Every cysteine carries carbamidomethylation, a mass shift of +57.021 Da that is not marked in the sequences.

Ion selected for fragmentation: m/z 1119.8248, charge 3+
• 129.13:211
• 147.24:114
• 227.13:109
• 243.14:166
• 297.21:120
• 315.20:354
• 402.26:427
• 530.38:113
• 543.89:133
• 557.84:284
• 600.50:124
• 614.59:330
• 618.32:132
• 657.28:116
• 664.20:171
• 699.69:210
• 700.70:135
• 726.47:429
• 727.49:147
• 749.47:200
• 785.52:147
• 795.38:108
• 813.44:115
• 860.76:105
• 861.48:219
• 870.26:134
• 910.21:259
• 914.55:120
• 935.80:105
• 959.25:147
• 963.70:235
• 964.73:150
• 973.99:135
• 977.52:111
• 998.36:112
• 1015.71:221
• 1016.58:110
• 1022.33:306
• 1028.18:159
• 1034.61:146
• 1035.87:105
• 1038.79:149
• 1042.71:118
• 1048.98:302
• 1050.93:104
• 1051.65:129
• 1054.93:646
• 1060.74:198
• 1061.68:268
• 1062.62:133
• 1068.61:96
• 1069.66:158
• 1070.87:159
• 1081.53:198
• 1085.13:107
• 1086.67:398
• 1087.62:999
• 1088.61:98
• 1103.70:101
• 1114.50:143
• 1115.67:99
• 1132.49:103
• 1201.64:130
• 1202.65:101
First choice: LELDGEKETAPEEPGS[Phospho]PAKS[Phospho]APAS[Phospho]PVQSPAK
Posterior probability: 99%
Not ruled out: none in contention
Mods: phosphorylation on S16, phosphorylation on S20 and phosphorylation on S24 | Formula: C134H220N35O59P3 | Monoisotopic mass: 3356.4503 Da | Precursor error: +0.7 ppm | Matched intensity: 47% | Backbone bonds with an ion: 13 of 30 | Protein match: Beta-adducin (ADD2, P35612) | Organism: Homo sapiens | Observed mass: 3356.453 Da | Residues whose order the peaks leave open: L1-E2, L3-E6, T9-A10, P11-E13, P14-S20, P22-S24, P25-V26, P29-A30
Fragment annotation:
- 147.24: y1
- 315.20: y3
- 402.26: y4
- 530.38: y5
- 726.47: y7
- 1061.68: y10
- 1132.49: y11
- 959.25: y18 2+
- 243.14: b2
- 657.28: b6
- 785.52: b7
- 914.55: b8
- 1086.67: b10
- 543.89: b10 2+
- 129.13: y1-H2O
- 297.21: y3-H2O
- 795.38: y8-H3PO4
- 1034.61: y11-H3PO4
- 1201.64: y12-H3PO4
- 861.48: y17-H3PO4 2+
- 1068.61: b10-H2O
- 910.21: y18-H3PO4 2+ or y17 2+
- 1087.62: parent-H3PO4 3+
- 727.49: y7 iso1
- 1062.62: y10 iso1
- 1202.65: y12-H3PO4 iso1

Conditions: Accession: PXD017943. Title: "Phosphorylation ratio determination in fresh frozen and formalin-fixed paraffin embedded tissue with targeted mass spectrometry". The specimen is from Homo sapiens. Sample conditions: material: fresh frozen brain tissue; clinical group: glioblastoma multiforme. Note that the instrument was Orbitrap Fusion Lumos. Fragment m/z values are accurate only to about 0.5.